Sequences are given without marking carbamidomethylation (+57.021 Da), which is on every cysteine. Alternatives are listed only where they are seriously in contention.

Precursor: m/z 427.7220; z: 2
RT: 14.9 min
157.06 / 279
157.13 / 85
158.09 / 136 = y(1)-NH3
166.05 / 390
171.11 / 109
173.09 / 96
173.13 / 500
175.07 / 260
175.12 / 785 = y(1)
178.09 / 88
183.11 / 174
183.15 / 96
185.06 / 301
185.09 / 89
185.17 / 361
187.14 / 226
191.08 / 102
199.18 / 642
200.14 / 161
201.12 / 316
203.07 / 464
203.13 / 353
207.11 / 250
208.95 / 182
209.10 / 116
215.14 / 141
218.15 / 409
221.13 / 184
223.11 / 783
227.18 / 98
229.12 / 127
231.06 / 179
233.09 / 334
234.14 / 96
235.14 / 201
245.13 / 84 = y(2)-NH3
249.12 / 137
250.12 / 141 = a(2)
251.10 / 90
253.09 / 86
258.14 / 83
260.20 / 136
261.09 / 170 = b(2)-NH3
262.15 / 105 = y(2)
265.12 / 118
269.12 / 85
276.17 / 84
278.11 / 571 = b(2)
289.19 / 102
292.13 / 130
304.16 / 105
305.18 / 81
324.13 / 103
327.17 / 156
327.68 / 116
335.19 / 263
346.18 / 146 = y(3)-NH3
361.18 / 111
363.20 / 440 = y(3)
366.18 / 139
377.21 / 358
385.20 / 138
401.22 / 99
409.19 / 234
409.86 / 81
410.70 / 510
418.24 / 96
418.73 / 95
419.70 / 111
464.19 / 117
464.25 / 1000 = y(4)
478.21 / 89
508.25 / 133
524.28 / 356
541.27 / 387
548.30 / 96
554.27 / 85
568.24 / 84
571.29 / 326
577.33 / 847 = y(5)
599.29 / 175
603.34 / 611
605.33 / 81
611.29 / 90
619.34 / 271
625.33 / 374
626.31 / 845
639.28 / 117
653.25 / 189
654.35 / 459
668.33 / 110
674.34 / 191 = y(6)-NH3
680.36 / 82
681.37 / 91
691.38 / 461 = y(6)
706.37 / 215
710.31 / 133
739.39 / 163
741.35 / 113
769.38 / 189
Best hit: YNITTSR (prob. 0.99)
Modifications: none | Molecular formula: C36H59N11O13 | Monoisotopic mass: 853.4294 Da | Precursor mass error: +0.1 ppm | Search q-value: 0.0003 | Measured neutral mass: 853.429 Da | Residues whose order the peaks leave open: none

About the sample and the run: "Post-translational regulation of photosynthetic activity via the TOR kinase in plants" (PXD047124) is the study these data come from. The sample originates from Nicotiana benthamiana. Sample details: material: leaf; treatment: biotin labelling; time: 2 h; extract: streptavidin enrichment of biotinylated proteins. The protein sample was treated with trypsin for digestion. How were the spectra acquired? On Q Exactive, using HCD.